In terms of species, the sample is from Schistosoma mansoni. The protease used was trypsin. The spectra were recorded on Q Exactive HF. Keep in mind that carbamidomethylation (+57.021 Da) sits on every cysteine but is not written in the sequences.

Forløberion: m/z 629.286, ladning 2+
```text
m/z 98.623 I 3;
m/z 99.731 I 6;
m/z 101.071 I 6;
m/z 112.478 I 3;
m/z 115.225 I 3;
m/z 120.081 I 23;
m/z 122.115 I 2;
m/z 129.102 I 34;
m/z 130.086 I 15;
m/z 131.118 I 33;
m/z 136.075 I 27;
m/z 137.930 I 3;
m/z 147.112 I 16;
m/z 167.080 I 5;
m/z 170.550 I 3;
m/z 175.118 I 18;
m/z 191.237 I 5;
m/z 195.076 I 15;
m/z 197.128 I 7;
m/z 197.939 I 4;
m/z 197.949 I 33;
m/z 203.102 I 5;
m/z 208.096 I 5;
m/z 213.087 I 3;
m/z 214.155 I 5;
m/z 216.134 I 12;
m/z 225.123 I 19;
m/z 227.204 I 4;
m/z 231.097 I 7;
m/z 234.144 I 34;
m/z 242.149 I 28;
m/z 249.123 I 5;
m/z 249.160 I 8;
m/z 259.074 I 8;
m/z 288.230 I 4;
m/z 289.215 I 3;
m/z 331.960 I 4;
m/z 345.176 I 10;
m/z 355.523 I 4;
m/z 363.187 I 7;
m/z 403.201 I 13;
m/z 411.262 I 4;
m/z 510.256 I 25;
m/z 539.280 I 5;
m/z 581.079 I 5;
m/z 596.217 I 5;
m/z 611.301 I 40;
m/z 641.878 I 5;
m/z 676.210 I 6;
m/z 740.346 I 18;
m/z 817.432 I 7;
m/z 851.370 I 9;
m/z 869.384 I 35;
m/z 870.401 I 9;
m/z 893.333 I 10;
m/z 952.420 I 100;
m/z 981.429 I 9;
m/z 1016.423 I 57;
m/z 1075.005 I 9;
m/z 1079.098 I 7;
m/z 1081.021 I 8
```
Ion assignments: y8-64 = 952.420, y8 = 1016.423, y5 = 611.301, y7 = 869.384, y2 = 234.144, y1-18 = 129.102, b2 = 242.149, y4 = 510.256, F immonium = 120.081, b2-17 = 225.123, y6 = 740.346, y1 = 147.112, y1-17 = 130.086, y2-18 = 216.134, y3-18 = 345.176, y7-18 = 851.370, int ET = 231.097, y3 = 363.187, Q immonium = 101.071, a2 = 214.155, int ET-28 = 203.102, int TF = 249.123, int ET-18 = 213.087
Putative peptide: IQM[+15.9949]EETFESK (confident)
PTMs: oxidation on M3; Molecular formula: C53H84N12O21S; Calculated mass: 1256.5595 Da; Explained intensity: 62%; Backbone bonds with an ion: 8 of 9; Neutral mass: 1256.557 Da; Stretches of unproven order: I1-Q2